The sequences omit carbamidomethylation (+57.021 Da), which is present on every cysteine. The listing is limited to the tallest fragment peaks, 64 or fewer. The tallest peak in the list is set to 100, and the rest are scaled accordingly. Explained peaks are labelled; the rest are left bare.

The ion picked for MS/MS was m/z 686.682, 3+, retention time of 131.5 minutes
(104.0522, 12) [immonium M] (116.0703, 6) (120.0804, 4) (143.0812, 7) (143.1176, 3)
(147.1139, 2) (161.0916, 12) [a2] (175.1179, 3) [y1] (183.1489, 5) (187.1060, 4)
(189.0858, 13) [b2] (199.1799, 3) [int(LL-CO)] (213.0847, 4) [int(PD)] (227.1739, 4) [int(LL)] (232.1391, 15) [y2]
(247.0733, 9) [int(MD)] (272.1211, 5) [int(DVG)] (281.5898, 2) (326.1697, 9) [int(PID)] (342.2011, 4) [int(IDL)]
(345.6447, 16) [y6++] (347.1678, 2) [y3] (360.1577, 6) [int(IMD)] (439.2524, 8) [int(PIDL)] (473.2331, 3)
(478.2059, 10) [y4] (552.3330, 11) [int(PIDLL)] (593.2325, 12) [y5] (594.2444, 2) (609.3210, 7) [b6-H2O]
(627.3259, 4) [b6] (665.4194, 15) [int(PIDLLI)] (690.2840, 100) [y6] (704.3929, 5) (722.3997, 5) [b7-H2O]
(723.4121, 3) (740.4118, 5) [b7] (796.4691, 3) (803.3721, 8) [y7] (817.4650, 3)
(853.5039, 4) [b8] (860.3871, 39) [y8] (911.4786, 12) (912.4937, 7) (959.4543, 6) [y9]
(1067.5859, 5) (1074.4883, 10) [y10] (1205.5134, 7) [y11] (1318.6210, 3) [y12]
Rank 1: STPIDLLIMDVGLPDMDGR (firm, 99%)
Modifications: none; Chemical formula: C88H148N22O30S2; Explained intensity: 83%; Cleavages seen: 14 of 18; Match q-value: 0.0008

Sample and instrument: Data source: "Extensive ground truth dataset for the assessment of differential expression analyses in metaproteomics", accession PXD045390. The proteins underwent trypsin digestion. Instrument: Orbitrap Exploris 480; fragmentation: HCD.